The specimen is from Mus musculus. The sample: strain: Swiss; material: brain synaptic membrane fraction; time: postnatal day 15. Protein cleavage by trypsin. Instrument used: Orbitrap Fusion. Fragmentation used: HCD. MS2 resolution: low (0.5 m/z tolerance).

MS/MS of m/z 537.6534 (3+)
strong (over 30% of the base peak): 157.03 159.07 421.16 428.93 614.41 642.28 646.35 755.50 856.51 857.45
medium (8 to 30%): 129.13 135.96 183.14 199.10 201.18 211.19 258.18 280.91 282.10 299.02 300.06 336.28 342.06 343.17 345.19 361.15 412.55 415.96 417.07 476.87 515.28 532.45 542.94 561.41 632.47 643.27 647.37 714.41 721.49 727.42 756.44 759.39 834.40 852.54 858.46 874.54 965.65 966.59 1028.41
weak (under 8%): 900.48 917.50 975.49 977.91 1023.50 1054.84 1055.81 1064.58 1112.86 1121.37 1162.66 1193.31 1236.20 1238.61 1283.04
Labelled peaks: b6 at 642.28, y8 at 856.51, y8^2+ at 428.93, y6 at 646.35, y8 iso1 at 857.45, y14^2+ or b7 at 755.50, b6 iso1 at 643.27, y1-H2O at 129.13, y6 iso1 at 647.37, a5 at 515.28, y2-NH3 at 201.18, y7 at 759.39, b2 at 258.18, a3 at 345.19, b8 at 852.54, b9 at 965.65, b8-H2O at 834.40, b9 iso1 at 966.59, b10 at 1064.58, y12 at 1238.61
Top candidate: TRDGLVIPLVELSAK, 99%
Mods: none
Calculated mass: 1609.9403 Da
Error: -1.2 ppm
Explained intensity: 43%
Backbone bonds with an ion: 7 of 14
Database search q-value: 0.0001
Precursor neutral mass: 1609.938 Da
Order taken from the database: T1-R2, G4-V6, E11-K15